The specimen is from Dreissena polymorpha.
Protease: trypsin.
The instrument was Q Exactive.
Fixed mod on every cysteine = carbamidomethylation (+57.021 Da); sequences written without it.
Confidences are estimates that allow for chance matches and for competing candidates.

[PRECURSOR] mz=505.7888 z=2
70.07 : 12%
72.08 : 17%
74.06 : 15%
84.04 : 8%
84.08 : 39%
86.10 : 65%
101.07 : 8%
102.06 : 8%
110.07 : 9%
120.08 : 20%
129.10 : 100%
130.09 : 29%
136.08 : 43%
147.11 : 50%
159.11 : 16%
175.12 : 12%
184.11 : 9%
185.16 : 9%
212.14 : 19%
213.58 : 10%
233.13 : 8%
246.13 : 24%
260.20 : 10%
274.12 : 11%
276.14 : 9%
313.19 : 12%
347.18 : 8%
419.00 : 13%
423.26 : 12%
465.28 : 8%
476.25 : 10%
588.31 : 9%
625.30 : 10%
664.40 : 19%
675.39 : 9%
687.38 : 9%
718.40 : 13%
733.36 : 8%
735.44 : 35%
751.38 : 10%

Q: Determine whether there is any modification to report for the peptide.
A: Yes - oxidation on M1.

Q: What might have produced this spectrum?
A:
* M(+15.99)KALQYIK [confident]

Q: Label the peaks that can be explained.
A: 84.04 [immonium Q-NH3], 84.08 [immonium K-NH3], 86.10 [immonium L/I], 101.07 [immonium Q], 129.10 [y1-H2O], 130.09 [y1-NH3], 136.08 [immonium Y], 147.11 [y1], 212.14 [b2-CH4SO], 260.20 [y2], 276.14 [b2], 313.19 [internal ALQ], 347.18 [b3], 423.26 [y3], 476.25 [internal ALQY], 588.31 [b5], 664.40 [y5], 687.38 [b6-CH4SO], 718.40 [y6-NH3], 733.36 [b6-H2O], 735.44 [y6], 751.38 [b6]

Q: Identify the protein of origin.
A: Actin-modulator (DPMN_121119, A0A9D4GPX7), residues 217 to 224 (other genes whose proteins hold it: 3).

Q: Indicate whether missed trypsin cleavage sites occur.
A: No cut occurred after K2, so the count is 1.

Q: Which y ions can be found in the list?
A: y1, y2, y3, y5 and y6.